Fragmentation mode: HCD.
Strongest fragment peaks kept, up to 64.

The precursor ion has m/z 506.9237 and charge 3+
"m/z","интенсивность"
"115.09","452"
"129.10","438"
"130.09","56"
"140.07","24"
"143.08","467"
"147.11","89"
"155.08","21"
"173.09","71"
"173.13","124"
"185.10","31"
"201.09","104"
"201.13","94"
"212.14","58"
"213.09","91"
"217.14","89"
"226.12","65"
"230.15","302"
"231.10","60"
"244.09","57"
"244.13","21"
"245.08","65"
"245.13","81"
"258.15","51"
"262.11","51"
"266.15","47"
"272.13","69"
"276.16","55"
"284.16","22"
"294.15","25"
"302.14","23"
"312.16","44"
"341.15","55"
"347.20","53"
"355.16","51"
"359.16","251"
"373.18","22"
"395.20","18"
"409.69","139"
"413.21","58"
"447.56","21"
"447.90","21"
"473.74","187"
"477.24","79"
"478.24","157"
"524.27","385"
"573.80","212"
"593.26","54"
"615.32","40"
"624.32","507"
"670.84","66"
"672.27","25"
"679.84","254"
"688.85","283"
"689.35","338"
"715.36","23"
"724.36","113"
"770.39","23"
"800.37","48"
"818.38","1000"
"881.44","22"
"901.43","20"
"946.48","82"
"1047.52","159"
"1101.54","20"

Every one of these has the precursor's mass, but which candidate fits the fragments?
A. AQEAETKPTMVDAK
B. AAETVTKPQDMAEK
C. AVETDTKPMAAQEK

The answer is B, AAETVTKPQDMAEK. Tally of matched b and y ions: 2 for A, 17 for B and 3 for C.

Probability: 99%
Peak assignments:
m/z 115.09: a2
m/z 129.10: y1-18
m/z 130.09: y1-17
m/z 143.08: b2
m/z 147.11: y1
m/z 173.09: int. AE-28
m/z 173.13: int. TV-28
m/z 201.09: int. AE
m/z 201.13: int. TV
m/z 212.14: int. TK-18
m/z 213.09: int. ET-18
m/z 226.12: int. PQ
m/z 230.15: int. TK
m/z 231.10: int. ET
m/z 244.09: int. QD
m/z 244.13: a3
m/z 258.15: y2-18
m/z 272.13: b3
m/z 276.16: y2
m/z 302.14: int. AET
m/z 341.15: int. PQD
m/z 347.20: y3
m/z 355.16: b4-18
m/z 409.69: y7^2
m/z 473.74: y8^2
m/z 478.24: y4
m/z 524.27: y9^2
m/z 573.80: y10^2
m/z 593.26: y5
m/z 615.32: y11-18^2
m/z 624.32: y11^2
m/z 672.27: int. PQDMAE
m/z 679.84: y12-18^2
m/z 688.85: y12^2
m/z 689.35: y12^2 iso1
m/z 715.36: y13-18^2
m/z 724.36: y13^2
m/z 800.37: y7-18
m/z 818.38: y7
m/z 946.48: y8
m/z 1047.52: y9